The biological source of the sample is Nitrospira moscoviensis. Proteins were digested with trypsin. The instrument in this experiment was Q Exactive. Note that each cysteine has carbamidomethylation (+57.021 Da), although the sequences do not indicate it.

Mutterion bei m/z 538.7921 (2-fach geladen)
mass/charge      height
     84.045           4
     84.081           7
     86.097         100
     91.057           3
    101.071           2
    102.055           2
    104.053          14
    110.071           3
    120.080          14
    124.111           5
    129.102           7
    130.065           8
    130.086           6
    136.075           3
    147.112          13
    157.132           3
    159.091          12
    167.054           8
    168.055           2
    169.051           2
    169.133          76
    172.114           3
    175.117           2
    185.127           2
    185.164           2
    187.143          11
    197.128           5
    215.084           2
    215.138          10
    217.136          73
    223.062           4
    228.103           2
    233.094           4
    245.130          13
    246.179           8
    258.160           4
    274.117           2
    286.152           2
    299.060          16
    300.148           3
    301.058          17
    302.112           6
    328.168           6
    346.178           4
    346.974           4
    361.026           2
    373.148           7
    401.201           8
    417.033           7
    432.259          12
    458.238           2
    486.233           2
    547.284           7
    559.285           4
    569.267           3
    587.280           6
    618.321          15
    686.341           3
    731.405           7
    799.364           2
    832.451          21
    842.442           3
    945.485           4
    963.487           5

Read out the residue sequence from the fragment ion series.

Precursor m/z 538.7921, charge 2+, neutral mass 1075.570 Da.

The y ladder begins at 19.018 (water plus a proton) and is read from the C-terminus:
y1 147.112: +128.094 = K
y2 246.179: +99.067 = V
y3 432.259: +186.080 = W
y4 547.284: +115.025 = D
y5 618.321: +71.037 = A
y6 731.405: +113.084 = L/I
y7 832.451: +101.046 = T
y8 963.487: +131.036 = M
From the end of the y ladder to the whole peptide (MH+): 113.09 = L/I

b fragments, read from the N-terminus, starting with one proton (1.007):
b2 245.130: +244.123 = a gap consistent with F + P, or L/I + M
b3 346.178: +101.048 = T

Result: IMTLADWVK, 1075.574 Da (calculated). These steps cannot tell L from I.

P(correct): 99%
Matched peaks: 147.112 is y1 +K | 246.179 is y2 +V | 432.259 is y3 +W | 547.284 is y4 +D | 618.321 is y5 +A | 731.405 is y6 +L | 832.451 is y7 +T | 963.487 is y8 +M | 245.130 is b2 +IM | 346.178 is b3 +T | 129.102 is y1-H2O | 130.086 is y1-NH3 | 945.485 is y8-H2O | 328.168 is b3-H2O | 217.136 is a2 | 157.132 is internal-LA-CO | 185.127 is internal-LA | 187.143 is internal-TL-CO | 197.128 is internal-TL-H2O | 215.084 is internal-MT-H2O | 215.138 is internal-TL | 233.094 is internal-MT | 258.160 is internal-WV-CO | 274.117 is internal-DW-CO | 286.152 is internal-WV | 302.112 is internal-DW | 373.148 is internal-ADW | 401.201 is internal-TLAD | 486.233 is internal-LADW | 84.081 is imm. K-NH3 | 86.097 is imm. L/I | 104.053 is imm. M | 159.091 is imm. W